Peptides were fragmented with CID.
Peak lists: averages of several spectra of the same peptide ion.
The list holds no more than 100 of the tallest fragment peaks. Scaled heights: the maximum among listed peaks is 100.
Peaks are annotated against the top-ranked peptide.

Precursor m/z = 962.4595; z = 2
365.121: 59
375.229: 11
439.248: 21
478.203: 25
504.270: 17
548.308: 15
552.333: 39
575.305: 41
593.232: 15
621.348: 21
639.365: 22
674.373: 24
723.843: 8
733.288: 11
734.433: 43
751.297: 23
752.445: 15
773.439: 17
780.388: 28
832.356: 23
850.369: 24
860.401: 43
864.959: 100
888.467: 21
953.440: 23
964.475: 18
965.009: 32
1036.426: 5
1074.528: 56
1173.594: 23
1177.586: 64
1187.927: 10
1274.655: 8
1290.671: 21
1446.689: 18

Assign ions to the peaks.
365.121 (b3), 375.229 (y3), 478.203 (b4), 504.270 (y4), 575.305 (y5), 593.232 (b5), 674.373 (y6), 723.843 (y14(2+)), 733.288 (b7-H2O), 751.297 (b7), 773.439 (y7), 780.388 (y15(2+)), 832.356 (b8-H2O), 850.369 (b8), 860.401 (y16(2+)), 888.467 (y8), 953.440 (precursor-H2O(2+)), 1036.426 (b10), 1074.528 (y10), 1173.594 (y11), 1446.689 (y14)

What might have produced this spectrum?
GFC[Carbamidomethyl]IN[Deamidated]GTVGEDVVAELSR
Match probability: 0.99

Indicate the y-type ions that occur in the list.
y3, y4, y5, y6, y7, y8, y10, y11, y14, y15 and y16.

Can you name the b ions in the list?
b3, b4, b5, b7, b8 and b10.